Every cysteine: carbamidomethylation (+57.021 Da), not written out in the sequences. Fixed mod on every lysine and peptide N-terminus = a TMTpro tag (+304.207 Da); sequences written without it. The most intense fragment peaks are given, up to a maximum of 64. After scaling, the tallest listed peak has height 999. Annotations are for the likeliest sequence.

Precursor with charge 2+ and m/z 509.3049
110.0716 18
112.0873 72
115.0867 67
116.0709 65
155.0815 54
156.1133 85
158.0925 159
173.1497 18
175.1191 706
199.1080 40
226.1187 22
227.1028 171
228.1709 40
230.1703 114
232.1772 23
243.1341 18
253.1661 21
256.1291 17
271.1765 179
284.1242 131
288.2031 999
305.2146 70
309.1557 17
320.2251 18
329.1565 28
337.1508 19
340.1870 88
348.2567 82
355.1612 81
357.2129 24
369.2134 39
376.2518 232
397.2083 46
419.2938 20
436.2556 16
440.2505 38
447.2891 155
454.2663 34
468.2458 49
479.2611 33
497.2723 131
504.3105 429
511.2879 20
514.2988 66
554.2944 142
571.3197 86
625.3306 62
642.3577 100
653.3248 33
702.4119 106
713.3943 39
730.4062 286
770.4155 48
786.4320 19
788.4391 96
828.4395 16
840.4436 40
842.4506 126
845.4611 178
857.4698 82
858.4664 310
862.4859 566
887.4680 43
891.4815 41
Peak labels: 112.0873 (Imm-R-NH3), 155.0815 (int GP), 158.0925 (y_1-NH3), 175.1191 (y_1), 199.1080 (int PE-CO), 226.1187 (int AGP), 227.1028 (int PE), 243.1341 (int EL), 271.1765 (y_2-NH3), 284.1242 (int GPE), 288.2031 (y_2), 305.2146 (tag ion), 340.1870 (int PEL), 348.2567 (a_1), 355.1612 (int AGPE), 376.2518 (b_1), 397.2083 (int GPEL), 419.2938 (a_2), 447.2891 (b_2), 497.2723 (y_4-NH3), 504.3105 (b_3), 514.2988 (y_4), 554.2944 (y_5-NH3), 571.3197 (y_5), 625.3306 (y_6-NH3), 642.3577 (y_6), 702.4119 (a_5), 730.4062 (b_5)
Best candidate: AAGPELR
Reliability: very likely
Also possible: none found
Calculated mass: 1016.5939 Da
Share of listed intensity explained: 66%
Backbone bonds with an ion: 5 of 6
Protein match: Queuosine 5'-phosphate N-glycosylase/hydrolase (QNG1, Q5T6V5)
Location: 39-45
Protein's organism: Homo sapiens
Measured neutral mass: 1016.595 Da
Stretches of unproven order: P4-E5

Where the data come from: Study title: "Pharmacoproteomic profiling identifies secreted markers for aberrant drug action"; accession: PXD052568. The biological source of the sample is Homo sapiens. Experimental condition: strain: HepaRG. The protease used was trypsin.